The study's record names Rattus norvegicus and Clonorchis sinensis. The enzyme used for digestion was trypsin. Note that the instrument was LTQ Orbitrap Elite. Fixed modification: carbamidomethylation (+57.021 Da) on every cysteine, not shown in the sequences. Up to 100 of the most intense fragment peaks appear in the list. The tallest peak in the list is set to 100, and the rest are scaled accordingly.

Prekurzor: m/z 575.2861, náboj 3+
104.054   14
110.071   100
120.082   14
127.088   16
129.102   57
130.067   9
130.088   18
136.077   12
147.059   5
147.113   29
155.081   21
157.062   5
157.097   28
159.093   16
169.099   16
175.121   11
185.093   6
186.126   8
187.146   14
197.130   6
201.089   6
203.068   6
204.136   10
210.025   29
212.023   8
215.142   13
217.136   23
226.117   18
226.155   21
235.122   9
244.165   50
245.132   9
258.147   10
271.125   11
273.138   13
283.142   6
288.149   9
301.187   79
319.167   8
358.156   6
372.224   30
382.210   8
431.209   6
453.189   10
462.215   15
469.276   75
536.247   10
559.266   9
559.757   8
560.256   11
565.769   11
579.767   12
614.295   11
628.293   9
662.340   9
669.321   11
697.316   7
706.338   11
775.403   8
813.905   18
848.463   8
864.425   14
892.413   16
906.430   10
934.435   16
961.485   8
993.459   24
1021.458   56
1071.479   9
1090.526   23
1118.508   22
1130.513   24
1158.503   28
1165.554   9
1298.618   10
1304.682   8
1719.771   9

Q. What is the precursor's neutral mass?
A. 1722.836 Da = 3 × (m/z − 1.00728).

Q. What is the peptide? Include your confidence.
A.
1. PSSMRPFWEHPAGPK (0.98)

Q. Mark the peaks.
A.
mz,ion
104.054,Imm-M
110.071,Imm-H
120.082,Imm-F
129.102,y1-H2O
130.088,y1-NH3
147.113,y1
157.097,a2
159.093,Imm-W
185.093,b2
226.117,int. PAG
226.155,y2-H2O
244.165,y2
301.187,y3
372.224,y4
431.209,int. PFW
453.189,int. WEH
462.215,int. SSMR
469.276,y5
559.266,b5
559.757,b9++
560.256,b9++ isotope
628.293,b10++
1118.508,b9

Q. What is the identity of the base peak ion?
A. At m/z 110.071 the ion is Imm-H, which denotes the immonium ion of histidine.

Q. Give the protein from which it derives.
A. Mitochondrial pyruvate carrier (CLF_102613, G7Y882, Clonorchis sinensis), residues 113 to 127; the same sequence is also encoded elsewhere (other genes: 1).